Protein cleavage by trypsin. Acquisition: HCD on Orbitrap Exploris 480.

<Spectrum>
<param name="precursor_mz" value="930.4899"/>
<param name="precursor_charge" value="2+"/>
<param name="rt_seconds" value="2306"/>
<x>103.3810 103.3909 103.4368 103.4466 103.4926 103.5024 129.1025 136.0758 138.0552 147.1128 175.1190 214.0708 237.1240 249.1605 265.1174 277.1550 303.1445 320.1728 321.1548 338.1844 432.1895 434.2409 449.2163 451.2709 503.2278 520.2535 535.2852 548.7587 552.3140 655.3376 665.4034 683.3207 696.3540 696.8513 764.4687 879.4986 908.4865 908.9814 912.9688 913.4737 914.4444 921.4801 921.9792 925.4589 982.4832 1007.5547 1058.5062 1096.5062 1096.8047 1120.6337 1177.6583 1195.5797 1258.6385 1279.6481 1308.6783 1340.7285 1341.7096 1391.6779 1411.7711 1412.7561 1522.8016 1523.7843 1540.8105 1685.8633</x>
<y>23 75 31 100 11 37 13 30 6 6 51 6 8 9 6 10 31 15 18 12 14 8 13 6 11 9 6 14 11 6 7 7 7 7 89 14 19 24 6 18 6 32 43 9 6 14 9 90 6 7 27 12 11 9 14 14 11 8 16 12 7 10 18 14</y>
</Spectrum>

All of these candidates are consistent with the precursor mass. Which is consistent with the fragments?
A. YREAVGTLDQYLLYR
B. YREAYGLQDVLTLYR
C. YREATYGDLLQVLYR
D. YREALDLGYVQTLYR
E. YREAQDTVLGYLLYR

YREAYGLQDVLTLYR, listed as B. Matched fragment ions of the b and y series: 11 for A, 23 for B, 11 for C, 13 for D and 11 for E.

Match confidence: secure, 99%
Fragment ions:
ion	m/z
imm Y	136.0758
y1	175.1190
int. LY-CO	249.1605
int. LY	277.1550
b2-NH3	303.1445
b2	320.1728
y2-NH3	321.1548
y2	338.1844
b3-NH3	432.1895
y3-NH3	434.2409
b3	449.2163
y3	451.2709
b4-NH3	503.2278
b4	520.2535
y4-NH3	535.2852
b9^2	548.7587
y4	552.3140
y5	665.4034
b5	683.3207
b12-H2O^2	696.3540
b12-NH3^2	696.8513
y6	764.4687
y7	879.4986
prec-H2O^2	921.4801
prec-NH3^2	921.9792
y8	1007.5547
b9	1096.5062
y9	1120.6337
y10	1177.6583
b10	1195.5797
b11	1308.6783
y11	1340.7285
y12	1411.7711
b13	1522.8016
y13-NH3	1523.7843
y13	1540.8105
b14	1685.8633